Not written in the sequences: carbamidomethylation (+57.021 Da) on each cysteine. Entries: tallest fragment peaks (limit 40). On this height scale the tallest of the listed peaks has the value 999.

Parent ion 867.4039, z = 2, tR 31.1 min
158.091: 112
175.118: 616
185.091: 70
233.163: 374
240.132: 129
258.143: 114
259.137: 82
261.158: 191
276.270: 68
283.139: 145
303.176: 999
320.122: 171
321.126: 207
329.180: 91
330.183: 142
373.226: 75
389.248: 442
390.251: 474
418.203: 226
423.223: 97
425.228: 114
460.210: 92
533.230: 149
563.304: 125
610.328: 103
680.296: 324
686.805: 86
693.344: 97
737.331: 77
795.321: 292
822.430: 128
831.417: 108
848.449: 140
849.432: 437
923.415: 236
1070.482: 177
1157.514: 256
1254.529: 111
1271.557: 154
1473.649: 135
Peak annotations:
- y1, 175.118
- y2, 303.176
- y3, 418.203
- y4, 533.230
- y5, 680.296
- y6, 795.321
- y7, 923.415
- y8, 1070.482
- y9, 1157.514
- y10, 1271.557
- y11 2+, 686.805
- y12, 1473.649
- y12 2+, 737.331
- b2, 261.158
- y1-NH3, 158.091
- y10-NH3, 1254.529
- a2, 233.163
Peptide call: IFTTNSFKDFDDQR (confident)
Modified residues: none | Monoisotopic mass: 1732.8057 Da | Explained intensity: 55% | Precursor neutral mass: 1732.793 Da

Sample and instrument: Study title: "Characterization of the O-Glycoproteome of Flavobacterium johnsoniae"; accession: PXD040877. Sample from Flavobacterium johnsoniae UW101. Conditions of this sample: strain: UW101; material: soluble fraction; extract: SDS-PAGE gel bands, trypsin digest. Digestion was done with trypsin. Which instrument? Orbitrap Fusion Lumos.